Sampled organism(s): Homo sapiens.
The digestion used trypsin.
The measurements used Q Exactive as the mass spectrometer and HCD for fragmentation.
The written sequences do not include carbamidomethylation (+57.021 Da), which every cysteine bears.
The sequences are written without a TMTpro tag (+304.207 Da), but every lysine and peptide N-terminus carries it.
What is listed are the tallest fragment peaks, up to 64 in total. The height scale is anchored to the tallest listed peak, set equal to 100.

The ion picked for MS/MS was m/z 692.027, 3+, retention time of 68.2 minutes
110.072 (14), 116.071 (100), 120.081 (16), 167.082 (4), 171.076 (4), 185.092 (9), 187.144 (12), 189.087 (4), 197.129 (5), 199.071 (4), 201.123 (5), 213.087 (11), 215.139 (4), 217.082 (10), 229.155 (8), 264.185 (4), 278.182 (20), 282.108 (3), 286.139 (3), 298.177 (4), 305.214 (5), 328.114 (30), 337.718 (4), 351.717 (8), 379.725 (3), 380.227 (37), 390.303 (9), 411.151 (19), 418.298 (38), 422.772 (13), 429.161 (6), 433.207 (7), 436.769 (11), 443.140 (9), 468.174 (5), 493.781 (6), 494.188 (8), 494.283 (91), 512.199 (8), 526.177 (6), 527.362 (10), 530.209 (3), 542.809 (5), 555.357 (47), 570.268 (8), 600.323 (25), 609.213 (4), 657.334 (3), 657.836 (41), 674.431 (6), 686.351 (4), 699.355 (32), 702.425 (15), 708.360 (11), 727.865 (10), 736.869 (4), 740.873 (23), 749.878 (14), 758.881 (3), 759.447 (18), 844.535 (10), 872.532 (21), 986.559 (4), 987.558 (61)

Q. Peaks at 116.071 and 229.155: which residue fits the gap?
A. Spacing 113.084 -> leucine or isoleucine (L/I), residue mass 113.084.

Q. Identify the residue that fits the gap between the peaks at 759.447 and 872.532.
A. Between the peaks lies a gap of 113.085, matching leucine or isoleucine (L/I), for which the residue mass is 113.084.

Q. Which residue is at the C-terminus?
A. P (proline).

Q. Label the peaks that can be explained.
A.
y1 +P: 116.071
y2 +L: 229.155
b1 +L: 418.298
b2 +H: 555.357
b2++: 278.182
b3 +F: 702.425
b3++: 351.717
b4 +G: 759.447
b4++: 380.227
b5 +I: 872.532
b5++: 436.769
b6 +D: 987.558
b6++: 494.283
b7++ +P: 542.809
b8++ +D: 600.323
b9++ +D: 657.836
b10++ +T: 708.360
b11++ +T: 758.881
b10-H2O++: 699.355
b11-H2O++: 749.878
a1: 390.303
a2: 527.362
a3: 674.431
a5: 844.535
parent-NH3+++: 686.351
int. DP-CO: 185.092
int. TI-CO: 187.144
int. DT-CO: 189.087
int. TI-H2O: 197.129
int. DT-H2O: 199.071
int. DP: 213.087
int. TI: 215.139
int. DT: 217.082
int. GID: 286.139
int. DPD: 328.114
int. PDDT: 429.161
int. FGID: 433.207
int. DPDD: 443.140
int. PDDTT: 530.209
imm H: 110.072
imm F: 120.081
intact tag: 305.214

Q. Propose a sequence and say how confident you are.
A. LHFGIDPDDTTITDLP
ID confidence: almost certain, 99%

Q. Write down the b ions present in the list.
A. b1, b2, b3, b4, b5, b6, b7, b8, b9, b10 and b11.

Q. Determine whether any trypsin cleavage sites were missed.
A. No site was missed.

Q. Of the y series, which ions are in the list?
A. y1 and y2.